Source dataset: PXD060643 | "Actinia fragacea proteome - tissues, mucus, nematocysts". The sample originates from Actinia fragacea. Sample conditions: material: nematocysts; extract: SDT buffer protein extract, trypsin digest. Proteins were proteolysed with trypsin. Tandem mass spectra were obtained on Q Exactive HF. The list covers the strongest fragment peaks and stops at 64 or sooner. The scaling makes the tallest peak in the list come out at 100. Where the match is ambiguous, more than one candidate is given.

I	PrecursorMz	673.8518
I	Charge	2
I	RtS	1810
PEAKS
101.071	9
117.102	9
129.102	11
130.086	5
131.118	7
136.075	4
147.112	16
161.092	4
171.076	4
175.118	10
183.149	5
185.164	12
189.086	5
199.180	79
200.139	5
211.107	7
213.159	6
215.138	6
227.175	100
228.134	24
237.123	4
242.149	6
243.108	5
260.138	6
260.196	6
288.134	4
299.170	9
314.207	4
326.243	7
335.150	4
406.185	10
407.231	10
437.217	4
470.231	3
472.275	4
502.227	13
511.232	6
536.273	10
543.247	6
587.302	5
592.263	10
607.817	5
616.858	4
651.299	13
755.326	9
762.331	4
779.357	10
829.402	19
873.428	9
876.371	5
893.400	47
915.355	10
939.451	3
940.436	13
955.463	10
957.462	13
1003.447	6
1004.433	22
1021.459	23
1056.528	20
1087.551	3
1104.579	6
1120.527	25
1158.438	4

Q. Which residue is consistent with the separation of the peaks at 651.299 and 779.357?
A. Gap: 128.058 | Match: glutamine (Q) | Residue mass: 128.059

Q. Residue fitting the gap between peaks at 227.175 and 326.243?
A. The gap is 99.068, which matches valine (V), residue mass 99.068.

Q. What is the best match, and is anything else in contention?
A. LLVQNQDEM[Oxidation]LK [near certain, 99%]

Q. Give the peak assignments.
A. b2 = 227.175, a2 = 199.180, y7 = 893.400, y9 = 1120.527, int. VQ = 228.134, y8 = 1021.459, y8-NH3 = 1004.433, y9-CH4SO = 1056.528, y7-CH4SO = 829.402, y1 = 147.112, y8-CH4SO = 957.462, y5 = 651.299, y8-H2O 2+ = 502.227, int. LV-CO = 185.164, y1-H2O = 129.102, y6 = 779.357, y4 = 536.273, y3 = 407.231, immonium Q = 101.071, b3 = 326.243, int. LV = 213.159, y8 2+ = 511.232, y8-H2O = 1003.447, y2 = 260.196, y5-CH4SO = 587.302, int. VQ-CO = 200.139, int. QN = 243.108, y7-NH3 = 876.371, y1-NH3 = 130.086, y4-CH4SO = 472.275, y6-NH3 = 762.331, int. VQNQ = 470.231

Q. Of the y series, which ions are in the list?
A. y1, y2, y3, y4, y5, y6, y7, y8 and y9.